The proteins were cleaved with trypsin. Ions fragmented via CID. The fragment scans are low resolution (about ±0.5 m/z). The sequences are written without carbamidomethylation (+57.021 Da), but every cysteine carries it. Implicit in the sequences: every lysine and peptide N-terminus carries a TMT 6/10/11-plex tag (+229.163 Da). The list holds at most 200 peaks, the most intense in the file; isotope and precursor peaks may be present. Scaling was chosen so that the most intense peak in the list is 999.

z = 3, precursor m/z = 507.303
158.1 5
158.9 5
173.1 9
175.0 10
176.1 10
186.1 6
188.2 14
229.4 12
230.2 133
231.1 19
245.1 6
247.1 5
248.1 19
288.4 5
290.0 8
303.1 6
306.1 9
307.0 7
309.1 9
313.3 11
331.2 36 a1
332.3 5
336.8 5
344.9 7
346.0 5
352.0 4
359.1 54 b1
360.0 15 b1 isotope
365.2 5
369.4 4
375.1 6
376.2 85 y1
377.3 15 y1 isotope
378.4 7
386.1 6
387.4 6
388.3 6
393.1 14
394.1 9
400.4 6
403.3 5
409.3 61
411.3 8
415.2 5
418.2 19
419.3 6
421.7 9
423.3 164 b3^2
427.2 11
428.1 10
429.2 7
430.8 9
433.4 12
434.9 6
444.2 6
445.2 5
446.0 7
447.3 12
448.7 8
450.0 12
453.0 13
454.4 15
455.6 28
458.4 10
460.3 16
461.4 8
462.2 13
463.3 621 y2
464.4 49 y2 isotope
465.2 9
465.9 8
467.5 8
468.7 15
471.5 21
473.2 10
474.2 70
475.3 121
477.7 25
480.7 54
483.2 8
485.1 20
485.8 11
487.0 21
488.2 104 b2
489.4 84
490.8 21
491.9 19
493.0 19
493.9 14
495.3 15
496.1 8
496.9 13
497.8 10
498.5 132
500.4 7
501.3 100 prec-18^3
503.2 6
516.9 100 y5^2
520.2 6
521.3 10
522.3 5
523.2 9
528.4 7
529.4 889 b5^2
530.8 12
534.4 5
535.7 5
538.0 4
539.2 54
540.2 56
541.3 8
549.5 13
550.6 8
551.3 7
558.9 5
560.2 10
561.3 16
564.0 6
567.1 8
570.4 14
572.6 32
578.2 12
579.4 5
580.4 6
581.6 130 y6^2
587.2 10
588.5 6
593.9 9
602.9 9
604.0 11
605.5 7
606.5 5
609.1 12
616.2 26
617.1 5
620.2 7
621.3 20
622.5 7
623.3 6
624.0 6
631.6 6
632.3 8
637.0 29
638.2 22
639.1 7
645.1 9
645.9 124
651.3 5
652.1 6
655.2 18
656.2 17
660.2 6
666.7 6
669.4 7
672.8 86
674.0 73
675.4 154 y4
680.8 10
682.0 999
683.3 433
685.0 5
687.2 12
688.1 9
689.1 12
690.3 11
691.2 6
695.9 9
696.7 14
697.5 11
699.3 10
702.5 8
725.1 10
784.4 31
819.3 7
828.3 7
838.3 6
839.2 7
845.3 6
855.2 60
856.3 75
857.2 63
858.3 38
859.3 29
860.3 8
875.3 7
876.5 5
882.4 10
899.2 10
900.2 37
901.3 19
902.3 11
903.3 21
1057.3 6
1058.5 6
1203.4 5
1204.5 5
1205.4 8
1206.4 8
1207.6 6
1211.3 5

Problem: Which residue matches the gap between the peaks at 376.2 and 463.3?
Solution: Spacing 87.1 -> serine (S), residue mass 87.0.

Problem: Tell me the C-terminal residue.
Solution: Lysine (K).

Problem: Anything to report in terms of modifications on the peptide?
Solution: Modifications to report: none.

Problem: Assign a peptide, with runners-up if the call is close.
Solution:
1. EEKPDSK	high, 99%

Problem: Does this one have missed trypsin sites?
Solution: Missed cleavages: none.

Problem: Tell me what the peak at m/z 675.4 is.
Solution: m/z 675.4, ion y4, the last 4 residues (PDSK), charge 1+.

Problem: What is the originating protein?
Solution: Putative protein FAM10A4 (ST13P4, Q8IZP2), residues 54 to 60; the same sequence is also encoded elsewhere (other genes: 2).

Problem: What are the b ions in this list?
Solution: b1, b2, b3 and b5.